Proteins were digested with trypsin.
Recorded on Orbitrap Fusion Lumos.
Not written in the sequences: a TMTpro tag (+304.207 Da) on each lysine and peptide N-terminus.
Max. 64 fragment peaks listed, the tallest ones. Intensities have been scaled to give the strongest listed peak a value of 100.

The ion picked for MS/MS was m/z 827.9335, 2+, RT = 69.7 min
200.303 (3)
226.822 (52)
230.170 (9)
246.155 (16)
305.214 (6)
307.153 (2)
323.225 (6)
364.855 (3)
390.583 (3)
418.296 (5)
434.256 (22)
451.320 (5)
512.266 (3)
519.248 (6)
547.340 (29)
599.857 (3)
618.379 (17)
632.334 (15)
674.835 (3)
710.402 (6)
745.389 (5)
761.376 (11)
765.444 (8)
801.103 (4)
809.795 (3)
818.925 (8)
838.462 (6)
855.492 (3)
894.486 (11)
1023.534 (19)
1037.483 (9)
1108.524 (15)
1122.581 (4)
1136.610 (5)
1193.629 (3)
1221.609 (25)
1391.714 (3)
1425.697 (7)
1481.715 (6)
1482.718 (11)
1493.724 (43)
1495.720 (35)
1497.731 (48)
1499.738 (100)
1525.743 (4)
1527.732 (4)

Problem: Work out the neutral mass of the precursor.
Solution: Result 1653.852 Da; calc: (m/z − 1.00728) × 2.

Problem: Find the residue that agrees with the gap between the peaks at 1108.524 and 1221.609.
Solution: The two peaks differ by 113.085; this matches leucine or isoleucine (L/I), residue mass 113.084.

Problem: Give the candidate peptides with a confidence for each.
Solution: EIAFEELGSQ(deam)AR (0.98)

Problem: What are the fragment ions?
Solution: y_2 = 246.16 | whole tag = 305.21 | b_1 = 434.26 | y_5 = 519.25 | b_2 = 547.34 | b_3 = 618.38 | y_6 = 632.33 | y_7 = 761.38 | b_4 = 765.44 | prec-18^2 = 818.93 | b_5 = 894.49 | b_6 = 1023.53 | y_9 = 1037.48 | y_10 = 1108.52 | b_7 = 1136.61 | b_8 = 1193.63 | y_11 = 1221.61 | b_10-18 = 1391.71

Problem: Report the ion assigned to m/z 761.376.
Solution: Ion: y_7. m/z: 761.376. Corresponds to the last 7 residues (ELGSQAR), charge 1+.

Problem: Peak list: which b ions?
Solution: b1, b2, b3, b4, b5, b6, b7 and b8.

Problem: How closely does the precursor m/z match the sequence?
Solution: Theoretical m/z = 827.9340, thus error = -0.6 ppm.

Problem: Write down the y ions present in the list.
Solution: y2, y5, y6, y7, y9, y10 and y11.